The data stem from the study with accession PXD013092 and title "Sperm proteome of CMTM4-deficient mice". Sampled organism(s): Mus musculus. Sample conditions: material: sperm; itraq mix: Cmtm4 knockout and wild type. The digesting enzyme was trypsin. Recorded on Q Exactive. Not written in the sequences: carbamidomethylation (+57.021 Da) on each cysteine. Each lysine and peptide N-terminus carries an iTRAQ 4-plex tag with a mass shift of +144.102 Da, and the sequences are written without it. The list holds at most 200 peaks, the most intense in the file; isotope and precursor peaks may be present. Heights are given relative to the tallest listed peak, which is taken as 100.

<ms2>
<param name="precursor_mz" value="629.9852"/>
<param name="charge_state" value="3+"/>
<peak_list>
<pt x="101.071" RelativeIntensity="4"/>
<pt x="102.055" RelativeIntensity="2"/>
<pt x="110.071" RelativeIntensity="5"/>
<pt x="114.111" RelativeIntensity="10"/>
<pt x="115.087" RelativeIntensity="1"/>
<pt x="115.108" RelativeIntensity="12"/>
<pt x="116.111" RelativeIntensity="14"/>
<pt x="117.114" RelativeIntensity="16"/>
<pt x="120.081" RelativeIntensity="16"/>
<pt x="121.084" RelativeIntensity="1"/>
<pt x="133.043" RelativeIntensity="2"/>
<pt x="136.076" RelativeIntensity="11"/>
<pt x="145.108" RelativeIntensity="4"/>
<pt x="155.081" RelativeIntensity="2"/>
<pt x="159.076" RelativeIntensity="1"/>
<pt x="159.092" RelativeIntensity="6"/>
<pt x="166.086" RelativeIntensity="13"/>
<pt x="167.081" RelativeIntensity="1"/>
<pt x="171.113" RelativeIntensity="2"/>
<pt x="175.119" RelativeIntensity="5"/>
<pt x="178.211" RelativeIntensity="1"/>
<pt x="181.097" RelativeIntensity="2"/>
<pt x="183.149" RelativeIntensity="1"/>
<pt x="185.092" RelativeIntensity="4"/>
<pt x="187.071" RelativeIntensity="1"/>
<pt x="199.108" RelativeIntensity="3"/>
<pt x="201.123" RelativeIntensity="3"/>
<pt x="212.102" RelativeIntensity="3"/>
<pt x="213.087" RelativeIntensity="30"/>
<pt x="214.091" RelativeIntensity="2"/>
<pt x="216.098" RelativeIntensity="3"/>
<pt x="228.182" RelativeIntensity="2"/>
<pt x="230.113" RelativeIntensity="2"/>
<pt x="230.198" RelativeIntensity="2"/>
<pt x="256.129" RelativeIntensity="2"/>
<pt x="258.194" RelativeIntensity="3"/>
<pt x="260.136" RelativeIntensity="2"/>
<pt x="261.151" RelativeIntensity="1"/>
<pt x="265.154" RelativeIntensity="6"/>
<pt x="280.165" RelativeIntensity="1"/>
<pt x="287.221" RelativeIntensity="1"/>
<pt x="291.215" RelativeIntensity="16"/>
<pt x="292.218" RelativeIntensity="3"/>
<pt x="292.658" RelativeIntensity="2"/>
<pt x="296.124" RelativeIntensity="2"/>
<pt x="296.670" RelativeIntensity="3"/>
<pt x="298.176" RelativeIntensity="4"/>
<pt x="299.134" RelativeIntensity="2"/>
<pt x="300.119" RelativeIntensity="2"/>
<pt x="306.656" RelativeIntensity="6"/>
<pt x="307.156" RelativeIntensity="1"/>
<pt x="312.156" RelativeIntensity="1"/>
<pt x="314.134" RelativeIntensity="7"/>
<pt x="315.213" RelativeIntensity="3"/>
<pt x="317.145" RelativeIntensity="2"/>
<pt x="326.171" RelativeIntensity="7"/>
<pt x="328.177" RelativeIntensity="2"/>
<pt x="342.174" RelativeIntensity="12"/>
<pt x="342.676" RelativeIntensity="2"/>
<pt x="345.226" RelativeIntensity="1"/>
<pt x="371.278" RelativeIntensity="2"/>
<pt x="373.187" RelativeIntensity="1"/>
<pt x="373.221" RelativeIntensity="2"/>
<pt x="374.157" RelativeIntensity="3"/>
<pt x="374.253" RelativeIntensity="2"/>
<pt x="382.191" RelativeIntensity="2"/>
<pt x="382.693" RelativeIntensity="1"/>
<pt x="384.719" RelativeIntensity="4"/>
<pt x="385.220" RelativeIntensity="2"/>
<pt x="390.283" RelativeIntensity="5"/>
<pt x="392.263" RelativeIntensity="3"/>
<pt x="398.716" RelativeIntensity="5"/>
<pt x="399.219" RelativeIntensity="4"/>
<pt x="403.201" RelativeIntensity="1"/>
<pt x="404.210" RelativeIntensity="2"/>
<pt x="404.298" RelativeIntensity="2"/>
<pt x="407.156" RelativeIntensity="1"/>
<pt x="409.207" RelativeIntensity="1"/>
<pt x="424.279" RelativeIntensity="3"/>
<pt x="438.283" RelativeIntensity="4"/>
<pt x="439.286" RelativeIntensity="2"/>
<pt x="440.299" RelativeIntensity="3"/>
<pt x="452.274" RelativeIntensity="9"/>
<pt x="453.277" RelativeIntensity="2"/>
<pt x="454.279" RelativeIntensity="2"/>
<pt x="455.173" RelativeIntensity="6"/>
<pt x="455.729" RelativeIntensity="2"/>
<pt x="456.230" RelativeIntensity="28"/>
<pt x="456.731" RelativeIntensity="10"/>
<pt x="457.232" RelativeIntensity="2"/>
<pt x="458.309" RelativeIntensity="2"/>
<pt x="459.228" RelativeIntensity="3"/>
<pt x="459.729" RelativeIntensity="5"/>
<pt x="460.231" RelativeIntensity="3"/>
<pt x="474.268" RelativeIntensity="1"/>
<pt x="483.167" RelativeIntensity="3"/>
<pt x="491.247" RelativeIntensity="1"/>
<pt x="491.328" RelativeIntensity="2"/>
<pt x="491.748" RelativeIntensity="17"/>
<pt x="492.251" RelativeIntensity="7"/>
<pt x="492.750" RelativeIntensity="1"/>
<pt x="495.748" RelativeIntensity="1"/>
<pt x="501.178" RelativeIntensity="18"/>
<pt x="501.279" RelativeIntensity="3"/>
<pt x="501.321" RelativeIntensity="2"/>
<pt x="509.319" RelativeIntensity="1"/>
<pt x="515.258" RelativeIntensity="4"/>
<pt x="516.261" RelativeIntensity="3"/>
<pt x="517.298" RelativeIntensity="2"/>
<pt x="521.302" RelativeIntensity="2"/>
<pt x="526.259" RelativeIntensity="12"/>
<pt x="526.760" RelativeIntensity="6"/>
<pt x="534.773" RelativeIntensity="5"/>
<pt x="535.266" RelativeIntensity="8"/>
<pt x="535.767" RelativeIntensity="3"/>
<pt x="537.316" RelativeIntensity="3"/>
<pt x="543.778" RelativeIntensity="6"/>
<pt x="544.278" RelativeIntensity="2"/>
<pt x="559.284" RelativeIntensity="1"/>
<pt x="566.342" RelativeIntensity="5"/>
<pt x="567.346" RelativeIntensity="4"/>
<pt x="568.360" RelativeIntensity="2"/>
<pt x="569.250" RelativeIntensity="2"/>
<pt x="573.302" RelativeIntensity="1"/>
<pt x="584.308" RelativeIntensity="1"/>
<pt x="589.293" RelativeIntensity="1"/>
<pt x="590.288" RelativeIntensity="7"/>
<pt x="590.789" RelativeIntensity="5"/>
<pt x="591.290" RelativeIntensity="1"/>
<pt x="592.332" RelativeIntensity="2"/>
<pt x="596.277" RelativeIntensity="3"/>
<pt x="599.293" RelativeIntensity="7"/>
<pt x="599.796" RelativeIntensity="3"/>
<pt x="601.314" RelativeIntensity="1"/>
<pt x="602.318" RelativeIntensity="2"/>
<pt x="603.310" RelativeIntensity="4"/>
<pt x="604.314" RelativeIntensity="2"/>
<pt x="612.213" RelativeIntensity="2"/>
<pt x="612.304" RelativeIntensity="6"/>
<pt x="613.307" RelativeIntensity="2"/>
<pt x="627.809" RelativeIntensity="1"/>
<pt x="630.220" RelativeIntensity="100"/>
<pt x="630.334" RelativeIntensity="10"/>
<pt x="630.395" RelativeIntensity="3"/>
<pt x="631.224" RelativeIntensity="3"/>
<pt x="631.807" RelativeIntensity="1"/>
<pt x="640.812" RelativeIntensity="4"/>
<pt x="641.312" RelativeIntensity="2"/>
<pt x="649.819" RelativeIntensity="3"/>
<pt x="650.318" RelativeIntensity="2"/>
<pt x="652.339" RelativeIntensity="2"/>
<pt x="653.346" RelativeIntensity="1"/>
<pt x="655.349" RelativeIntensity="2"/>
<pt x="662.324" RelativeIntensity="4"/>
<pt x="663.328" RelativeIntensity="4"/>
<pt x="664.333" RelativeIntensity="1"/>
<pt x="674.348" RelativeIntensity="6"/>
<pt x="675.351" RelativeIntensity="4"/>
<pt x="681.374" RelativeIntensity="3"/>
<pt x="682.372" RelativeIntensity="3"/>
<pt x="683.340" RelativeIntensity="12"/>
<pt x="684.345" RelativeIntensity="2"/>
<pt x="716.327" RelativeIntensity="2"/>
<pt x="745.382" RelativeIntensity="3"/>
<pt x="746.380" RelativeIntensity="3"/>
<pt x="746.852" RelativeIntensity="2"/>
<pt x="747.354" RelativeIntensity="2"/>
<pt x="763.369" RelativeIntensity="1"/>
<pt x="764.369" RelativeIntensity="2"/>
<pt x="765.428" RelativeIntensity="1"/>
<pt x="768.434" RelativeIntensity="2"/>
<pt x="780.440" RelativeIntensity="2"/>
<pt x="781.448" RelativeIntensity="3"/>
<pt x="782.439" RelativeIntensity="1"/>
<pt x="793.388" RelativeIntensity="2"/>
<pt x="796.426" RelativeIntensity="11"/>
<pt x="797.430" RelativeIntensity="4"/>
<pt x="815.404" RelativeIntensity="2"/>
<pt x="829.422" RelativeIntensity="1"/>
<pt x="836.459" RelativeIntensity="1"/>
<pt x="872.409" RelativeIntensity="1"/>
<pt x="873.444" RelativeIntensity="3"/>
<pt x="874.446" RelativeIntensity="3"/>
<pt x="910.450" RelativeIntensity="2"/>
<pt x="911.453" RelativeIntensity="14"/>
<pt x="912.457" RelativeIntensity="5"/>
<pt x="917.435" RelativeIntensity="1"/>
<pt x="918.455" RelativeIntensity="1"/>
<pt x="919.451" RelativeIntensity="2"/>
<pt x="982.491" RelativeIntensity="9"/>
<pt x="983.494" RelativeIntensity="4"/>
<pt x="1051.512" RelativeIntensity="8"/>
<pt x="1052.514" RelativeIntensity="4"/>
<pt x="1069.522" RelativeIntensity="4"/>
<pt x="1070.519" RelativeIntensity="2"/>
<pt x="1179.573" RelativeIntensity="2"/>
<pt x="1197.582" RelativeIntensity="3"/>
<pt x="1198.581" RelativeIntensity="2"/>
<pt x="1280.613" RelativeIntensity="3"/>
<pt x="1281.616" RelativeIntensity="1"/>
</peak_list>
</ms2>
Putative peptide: GIHCAIDASQTPDIVF, probability 99%
Theoretical neutral mass: 1886.9318 Da | Mass error: +1.0 ppm | Matched intensity: 52% | Bond coverage: 12 of 15 | Taxon: Mus musculus | Residues whose order the peaks leave open: G1-I2, P12-I14
Marked peaks:
213.087	int(PD)
456.230	b7 2+
491.748	b8 2+
120.081	immonium F
117.114	reporter
911.453	b7
116.111	reporter
166.086	y1
526.259	b9-H2O 2+
683.340	b5
342.174	b5 2+
115.108	reporter
796.426	b6
114.111	reporter
456.731	b7 2+ iso1
452.274	b3
982.491	b8
535.266	b9 2+
1051.512	b9-H2O
326.171	int(PDI)
590.288	b10-H2O 2+
492.251	b8 2+ iso1
314.134	int(TPD)
599.293	b10 2+
526.760	b9-H2O 2+ iso1
265.154	y2
306.656	b4 2+
612.304	b4
398.716	b6 2+
110.071	immonium H
912.457	b7 iso1
590.789	b10-H2O 2+ iso1
185.092	int(PD-CO)
145.108	cleaved tag
640.812	b11-H2O 2+
1069.522	b9
1052.514	b9-H2O iso1
101.071	immonium Q
983.494	b8 iso1
797.430	b6 iso1
399.219	b6 2+ iso1
424.279	a3
649.819	b11 2+
535.767	b9 2+ iso1
216.098	int(SQ)
315.213	b2
1280.613	b11-H2O
199.108	int(TP)
1197.582	b10
599.796	b10 2+ iso1
212.102	int(QT-H2O)
641.312	b11-H2O 2+ iso1
214.091	int(PD) iso1
768.434	a6
317.145	int(SQT)
684.345	b5 iso1
650.318	b11 2+ iso1
613.307	b4 iso1
181.097	int(TP-H2O)
453.277	b3 iso1
342.676	b5 2+ iso1
1198.581	b10 iso1
747.354	b13-H2O 2+ iso1
1070.519	b9 iso1
1179.573	b10-H2O
171.113	int(TP-CO)
133.043	immonium C(cam)
655.349	a5
230.113	int(QT)
299.134	int(SQT-H2O)
746.852	b13-H2O 2+
296.124	int(TPD-H2O)
457.232	b7 2+ iso2
584.308	a4
591.290	b10-H2O 2+ iso2
307.156	b4 2+ iso1
121.084	immonium F iso1
159.076	int(AS)
492.750	b8 2+ iso2
1281.616	b11-H2O iso1
287.221	a2
187.071	int(DA)